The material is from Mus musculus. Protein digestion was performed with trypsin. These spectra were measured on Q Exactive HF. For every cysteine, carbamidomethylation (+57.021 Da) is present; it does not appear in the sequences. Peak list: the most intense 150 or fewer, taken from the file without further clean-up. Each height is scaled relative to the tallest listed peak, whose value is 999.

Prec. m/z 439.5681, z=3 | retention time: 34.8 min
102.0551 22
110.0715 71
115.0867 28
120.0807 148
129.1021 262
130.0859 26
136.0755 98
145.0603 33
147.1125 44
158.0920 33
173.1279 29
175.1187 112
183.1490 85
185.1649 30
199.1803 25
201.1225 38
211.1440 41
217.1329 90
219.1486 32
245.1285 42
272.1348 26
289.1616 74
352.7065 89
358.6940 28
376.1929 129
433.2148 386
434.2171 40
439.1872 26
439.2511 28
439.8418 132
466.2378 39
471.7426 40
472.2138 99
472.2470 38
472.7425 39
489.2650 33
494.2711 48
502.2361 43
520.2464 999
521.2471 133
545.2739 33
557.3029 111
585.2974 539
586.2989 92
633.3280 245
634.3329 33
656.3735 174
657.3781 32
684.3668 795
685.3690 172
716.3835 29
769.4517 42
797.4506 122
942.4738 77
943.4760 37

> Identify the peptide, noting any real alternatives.
- DREALVISGSGGR | 99%

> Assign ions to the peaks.
102.0551 = imm(E), 145.0603 = internal SG, 158.0920 = y(1)-NH3, 173.1279 = internal IS-CO, 175.1187 = y(1), 201.1225 = internal IS, 272.1348 = b(2), 289.1616 = y(3), 376.1929 = y(4), 433.2148 = y(5), 434.2171 = y(5) isotope, 472.2138 = b(4), 502.2361 = y(6)-H2O, 520.2464 = y(6), 521.2471 = y(6) isotope, 557.3029 = a(5), 585.2974 = b(5), 586.2989 = b(5) isotope, 633.3280 = y(7), 634.3329 = y(7) isotope, 656.3735 = a(6), 657.3781 = a(6) isotope, 684.3668 = b(6), 685.3690 = b(6) isotope, 769.4517 = a(7), 797.4506 = b(7)